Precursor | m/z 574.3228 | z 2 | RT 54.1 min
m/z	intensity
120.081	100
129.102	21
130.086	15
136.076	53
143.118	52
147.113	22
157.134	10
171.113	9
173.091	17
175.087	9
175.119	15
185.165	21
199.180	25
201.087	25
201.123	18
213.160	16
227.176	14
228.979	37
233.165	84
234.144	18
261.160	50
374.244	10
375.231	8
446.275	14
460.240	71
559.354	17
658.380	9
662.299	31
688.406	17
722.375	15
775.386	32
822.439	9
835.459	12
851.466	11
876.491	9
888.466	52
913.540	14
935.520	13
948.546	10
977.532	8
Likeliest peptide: GITGM[+15.9949]ALDILK, probability 0.90
PTMs: oxidation on M5; Molecular formula: C50H90N12O16S; Calculated monoisotopic mass: 1146.6318 Da; Bonds covered: 4 of 10
Fragment ions: b(9) (888.466), a(2) (143.118), y(1) (147.113), y(1)-H2O (129.102), y(1)-NH3 (130.086), y(9)-CH4SO (913.540), b(2) (171.113), y(8) (876.491), y(9) (977.532)

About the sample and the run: Recorded for this sample: organism: Metallosphaera javensis and Candidatus Micrarchaeota ARM-1; material: whole cells; treatment: co-culture with symbiont ARM-1. The digestion used trypsin. Run on Orbitrap Exploris 480, fragmented with HCD.